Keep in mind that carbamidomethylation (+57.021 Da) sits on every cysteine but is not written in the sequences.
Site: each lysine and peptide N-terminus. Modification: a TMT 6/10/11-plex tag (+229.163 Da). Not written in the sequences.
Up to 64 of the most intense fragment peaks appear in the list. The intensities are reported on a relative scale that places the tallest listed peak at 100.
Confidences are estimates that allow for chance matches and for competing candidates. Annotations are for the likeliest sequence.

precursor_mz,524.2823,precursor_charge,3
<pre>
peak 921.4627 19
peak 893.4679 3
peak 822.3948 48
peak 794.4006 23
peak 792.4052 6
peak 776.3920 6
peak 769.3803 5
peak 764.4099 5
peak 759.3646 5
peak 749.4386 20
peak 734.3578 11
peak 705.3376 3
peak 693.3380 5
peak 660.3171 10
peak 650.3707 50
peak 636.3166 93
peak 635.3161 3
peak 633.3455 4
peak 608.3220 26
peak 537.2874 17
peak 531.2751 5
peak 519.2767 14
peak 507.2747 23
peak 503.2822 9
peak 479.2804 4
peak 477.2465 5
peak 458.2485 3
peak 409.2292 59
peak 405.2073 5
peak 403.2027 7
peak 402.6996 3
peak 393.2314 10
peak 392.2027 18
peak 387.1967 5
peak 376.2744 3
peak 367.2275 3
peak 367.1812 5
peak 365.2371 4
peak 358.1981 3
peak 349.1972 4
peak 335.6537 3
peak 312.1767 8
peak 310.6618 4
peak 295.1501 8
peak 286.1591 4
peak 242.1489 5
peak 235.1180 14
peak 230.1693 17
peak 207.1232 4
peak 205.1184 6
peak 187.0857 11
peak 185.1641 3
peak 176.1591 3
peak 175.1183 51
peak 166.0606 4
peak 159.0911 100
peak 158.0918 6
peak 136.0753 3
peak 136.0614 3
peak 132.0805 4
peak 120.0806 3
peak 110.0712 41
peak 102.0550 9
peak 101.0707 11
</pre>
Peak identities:
mz,ion
175.1183,y1 +R
312.1767,y2 +H
409.2292,y3 +P
205.1184,y3 2+
537.2874,y4 +Q
650.3707,y5 +I
749.4386,y6 +V
393.2314,b1 +Y
507.2747,b2 +N
636.3166,b3 +E
822.3948,b4 +W
921.4627,b5 +V
158.0918,y1-NH3
295.1501,y2-NH3
392.2027,y3-NH3
519.2767,y4-H2O
633.3455,y5-NH3
365.2371,a1
479.2804,a2
608.3220,a3
794.4006,a4
893.4679,a5
207.1232,int PH-CO
235.1180,int PH
242.1489,int IQ
101.0707,Q immonium
102.0550,E immonium
110.0712,H immonium
136.0753,Y immonium
159.0911,W immonium
230.1693,intact tag
Match: YNEWVIQPHR
Confidence in the match: near certain
Mods: only the fixed ones
Calculated mass: 1569.8255 Da
Precursor mass error: -0.3 ppm
Explained intensity: 82%
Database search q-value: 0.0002

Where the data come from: The sample under study is from Nematostella vectensis. The sample: material: decellularized mesoglea (extracellular matrix). Enzymatic digestion was performed using trypsin. MS used: Q Exactive.